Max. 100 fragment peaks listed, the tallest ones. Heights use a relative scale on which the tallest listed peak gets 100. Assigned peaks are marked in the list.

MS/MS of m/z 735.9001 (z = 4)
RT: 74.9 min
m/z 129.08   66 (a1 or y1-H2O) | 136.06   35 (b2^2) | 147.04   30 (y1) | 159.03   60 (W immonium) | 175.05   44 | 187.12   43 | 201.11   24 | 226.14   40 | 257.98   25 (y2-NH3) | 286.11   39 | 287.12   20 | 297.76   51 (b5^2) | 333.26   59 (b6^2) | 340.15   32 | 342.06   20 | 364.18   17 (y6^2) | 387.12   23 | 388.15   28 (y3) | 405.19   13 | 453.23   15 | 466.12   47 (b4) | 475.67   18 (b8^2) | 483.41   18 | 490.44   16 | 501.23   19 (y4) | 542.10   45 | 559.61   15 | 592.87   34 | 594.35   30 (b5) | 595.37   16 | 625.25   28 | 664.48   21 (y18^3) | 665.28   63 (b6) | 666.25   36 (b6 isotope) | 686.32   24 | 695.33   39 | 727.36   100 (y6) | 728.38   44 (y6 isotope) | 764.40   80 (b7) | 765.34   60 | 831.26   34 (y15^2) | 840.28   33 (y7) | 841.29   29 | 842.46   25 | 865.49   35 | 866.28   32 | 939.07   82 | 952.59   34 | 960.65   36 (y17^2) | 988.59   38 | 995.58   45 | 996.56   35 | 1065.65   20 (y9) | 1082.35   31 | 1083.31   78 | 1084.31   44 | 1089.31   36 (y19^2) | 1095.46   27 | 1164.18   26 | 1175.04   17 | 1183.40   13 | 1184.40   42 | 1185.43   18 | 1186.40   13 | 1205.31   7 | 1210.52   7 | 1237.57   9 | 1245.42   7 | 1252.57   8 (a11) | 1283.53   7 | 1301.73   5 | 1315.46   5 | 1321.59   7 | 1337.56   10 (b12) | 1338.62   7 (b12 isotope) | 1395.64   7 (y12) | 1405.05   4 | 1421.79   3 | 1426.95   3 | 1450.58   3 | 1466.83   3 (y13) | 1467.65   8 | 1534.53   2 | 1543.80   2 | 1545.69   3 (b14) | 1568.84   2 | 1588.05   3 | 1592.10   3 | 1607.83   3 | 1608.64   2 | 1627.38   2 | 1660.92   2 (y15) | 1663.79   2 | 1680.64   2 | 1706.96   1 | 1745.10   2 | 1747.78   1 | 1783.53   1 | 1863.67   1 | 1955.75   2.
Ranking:
1) RIPVQAVWAGW[Oxidation]GHASENPKLPELLQK [0.60]
2) RIPVQAVW[Oxidation]AGWGHASENPKLPELLQK [0.05]
The doubt is over which residue is modified.

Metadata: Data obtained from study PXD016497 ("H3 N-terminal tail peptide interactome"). The material is from Xenopus laevis. Conditions of this sample: material: egg extract; extract: biotinylated H3.3 N-terminal tail peptide pull-down, streptavidin beads. The proteins were cleaved with trypsin. Fragmentation by HCD; spectra measured on Orbitrap Fusion. The fragment scans are low resolution (about ±0.5 m/z).